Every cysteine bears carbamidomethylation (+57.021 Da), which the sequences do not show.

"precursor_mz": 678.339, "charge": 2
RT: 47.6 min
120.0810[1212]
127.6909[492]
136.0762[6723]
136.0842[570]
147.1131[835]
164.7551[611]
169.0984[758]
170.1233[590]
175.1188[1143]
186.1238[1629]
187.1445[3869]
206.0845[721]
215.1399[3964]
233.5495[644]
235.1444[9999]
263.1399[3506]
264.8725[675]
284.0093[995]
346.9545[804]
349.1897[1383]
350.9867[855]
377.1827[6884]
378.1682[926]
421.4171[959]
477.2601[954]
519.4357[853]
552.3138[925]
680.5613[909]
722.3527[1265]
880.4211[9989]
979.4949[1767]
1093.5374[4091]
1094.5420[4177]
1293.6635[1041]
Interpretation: VYNVSAEIMAMK (0.99)
Modified residues: none; Formula: C59H98N14O18S2; Theoretical neutral mass: 1354.6625 Da; Share of listed intensity explained: 66%; From protein: Macrophage scavenger receptor types I and II (MSR1, P21757); Protein positions: 219-230; Organism: Homo sapiens; Precursor neutral mass: 1354.663 Da; Residues whose order the peaks leave open: V1-Y2, S5-A6, E7-M9, A10-M11
Fragment annotation:
120.0810[1212] [unassigned]
127.6909[492] [unassigned]
136.0762[6723] [imm Y]
136.0842[570] [unassigned]
147.1131[835] [y1]
164.7551[611] [unassigned]
169.0984[758] [unassigned]
170.1233[590] [unassigned]
175.1188[1143] [unassigned]
186.1238[1629] [unassigned]
187.1445[3869] [unassigned]
206.0845[721] [unassigned]
215.1399[3964] [unassigned]
233.5495[644] [unassigned]
235.1444[9999] [a2]
263.1399[3506] [b2]
264.8725[675] [unassigned]
284.0093[995] [unassigned]
346.9545[804] [unassigned]
349.1897[1383] [y3]
350.9867[855] [unassigned]
377.1827[6884] [b3]
378.1682[926] [unassigned]
421.4171[959] [unassigned]
477.2601[954] [unassigned]
519.4357[853] [unassigned]
552.3138[925] [unassigned]
680.5613[909] [unassigned]
722.3527[1265] [y6]
880.4211[9989] [y8]
979.4949[1767] [y9]
1093.5374[4091] [y10]
1094.5420[4177] [y10 isotope]
1293.6635[1041] [unassigned]

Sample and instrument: The sample derives from Homo sapiens. Proteolytic enzyme: trypsin. The method of fragmentation was HCD.